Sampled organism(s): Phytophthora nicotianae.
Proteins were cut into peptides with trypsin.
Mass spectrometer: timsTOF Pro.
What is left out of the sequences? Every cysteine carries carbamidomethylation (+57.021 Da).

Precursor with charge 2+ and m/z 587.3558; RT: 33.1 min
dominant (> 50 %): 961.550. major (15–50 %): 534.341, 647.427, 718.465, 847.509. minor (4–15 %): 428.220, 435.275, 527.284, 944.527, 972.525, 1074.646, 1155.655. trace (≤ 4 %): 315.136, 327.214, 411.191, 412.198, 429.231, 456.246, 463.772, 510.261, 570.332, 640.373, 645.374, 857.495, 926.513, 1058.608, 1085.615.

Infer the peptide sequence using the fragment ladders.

With a charge of 2+, the precursor at m/z 587.3558 amounts to 1172.697 Da as a neutral molecule.

Start at 19.018 (water plus a proton) and follow the y series from the C-terminus:
y 435.275: +416.257 = a stretch of undetermined residues
y 534.341: +99.066 = V
y 647.427: +113.086 = L/I
y 718.465: +71.038 = A
y 847.509: +129.044 = E
y 961.550: +114.041 = N
y 1074.646: +113.096 = L/I
Final y -> MH+: 99.06 = V

The b ions, taken from the N-terminus, build up from a proton (1.007):
b 456.246: +455.239 = a stretch of undetermined residues
b 527.284: +71.038 = A
b 640.373: +113.089 = L/I

Together the steps give VLNEALV<gap 416.257>, with each open stretch written as its mass. L stands for leucine or isoleucine, which have the same mass.

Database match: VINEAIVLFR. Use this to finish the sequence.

416.257 = LFR (calculated 416.254)
Calculated mass 1172.692 Da; observed 1172.697 Da.

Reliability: confident
Ion assignments: y3 at 435.275; y4 at 534.341; y5 at 647.427; y6 at 718.465; y7 at 847.509; y8 at 961.550; y9 at 1074.646; b4 at 456.246; b5 at 527.284; b6 at 640.373; y8-NH3 at 944.527; b5-NH3 at 510.261